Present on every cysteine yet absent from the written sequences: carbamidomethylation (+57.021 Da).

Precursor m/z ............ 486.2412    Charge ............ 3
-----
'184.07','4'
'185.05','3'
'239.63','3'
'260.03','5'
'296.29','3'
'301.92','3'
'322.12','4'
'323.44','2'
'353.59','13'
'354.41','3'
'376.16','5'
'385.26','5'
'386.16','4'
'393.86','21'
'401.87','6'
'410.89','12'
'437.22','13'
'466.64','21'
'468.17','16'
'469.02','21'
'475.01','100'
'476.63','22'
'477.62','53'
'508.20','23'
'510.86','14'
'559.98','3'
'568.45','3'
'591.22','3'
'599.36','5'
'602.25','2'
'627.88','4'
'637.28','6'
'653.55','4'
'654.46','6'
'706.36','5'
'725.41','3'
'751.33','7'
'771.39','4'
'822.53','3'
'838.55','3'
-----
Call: R(+6)PAM(ox)LDNEADGNK(+4)
Certainty: secure
Formula: C51[13C]6H91[2H]4N19O23S | Precursor mass error: -0.2 ppm | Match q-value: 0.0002 | Source protein: Ubiquitin carboxyl-terminal hydrolase 7 (USP7, Q93009) | Location: 634-646 | Protein's organism: Homo sapiens | Measured neutral mass: 1455.702 Da | Stretches of unproven order: R1-P2, A3-M4, G11-K13
Peak annotations: b4(2+) at 239.63, b5(2+) at 296.29, y3 at 322.12, b6(2+) at 353.59, y7(2+) at 376.16, b7(2+) at 410.89, y4 at 437.22, b8-NH3(2+) or b8-H2O(2+) at 466.64, b8(2+) at 475.01, y5 at 508.20, b9(2+) at 510.86, b10(2+) at 568.45, b5 at 591.22, y11(2+) at 599.36, y6 at 637.28, b6 at 706.36, y7 at 751.33

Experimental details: The biological source of the sample is Homo sapiens. SILAC (light/medium/heavy) GFP-Trap IP, SDS-PAGE, ten gel slices, in-gel trypsin digestion, nanoLC on LTQ Orbitrap Elite, CID in ion trap. Conditions of this sample: strain: Flp-In T-REx 293; material: cells; time: 3 h induction. Enzyme used for proteolysis: trypsin. The instrument in this experiment was LTQ Orbitrap Elite. MS2 resolution: low (0.5 m/z tolerance).